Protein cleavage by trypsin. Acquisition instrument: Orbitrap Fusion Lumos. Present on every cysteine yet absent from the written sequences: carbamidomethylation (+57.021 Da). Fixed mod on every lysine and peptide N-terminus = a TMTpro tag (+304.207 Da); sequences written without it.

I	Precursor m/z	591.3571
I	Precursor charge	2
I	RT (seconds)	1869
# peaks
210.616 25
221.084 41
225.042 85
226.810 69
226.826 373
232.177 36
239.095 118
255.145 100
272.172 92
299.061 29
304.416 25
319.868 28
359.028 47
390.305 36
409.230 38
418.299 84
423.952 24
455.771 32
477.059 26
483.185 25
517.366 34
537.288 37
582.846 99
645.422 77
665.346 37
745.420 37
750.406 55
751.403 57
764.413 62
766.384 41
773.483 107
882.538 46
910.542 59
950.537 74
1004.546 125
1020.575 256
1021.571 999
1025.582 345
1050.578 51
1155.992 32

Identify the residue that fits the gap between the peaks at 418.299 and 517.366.
Difference 99.067, in line with valine (V) (residue mass 99.068).

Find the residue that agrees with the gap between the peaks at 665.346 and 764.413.
With a residue mass of 99.068, valine (V) matches the gap of 99.067.

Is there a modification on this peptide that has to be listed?
No, there is none to report.

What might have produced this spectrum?
LVQQHPR
Reliability: 99%

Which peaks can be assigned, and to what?
- 255.145: y(2)-NH3
- 272.172: y(2)
- 390.305: a(1)
- 409.230: y(3)
- 418.299: b(1)
- 455.771: b(5)++
- 517.366: b(2)
- 537.288: y(4)
- 582.846: p-NH3++
- 645.422: b(3)
- 665.346: y(5)
- 764.413: y(6)
- 773.483: b(4)
- 910.542: b(5)

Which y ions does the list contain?
y2, y3, y4, y5 and y6.

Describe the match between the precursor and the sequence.
By calculation the m/z is 591.3573, which means an error of -0.4 ppm.

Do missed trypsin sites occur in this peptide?
Missed sites: 0.

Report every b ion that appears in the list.
b1, b2, b3, b4 and b5.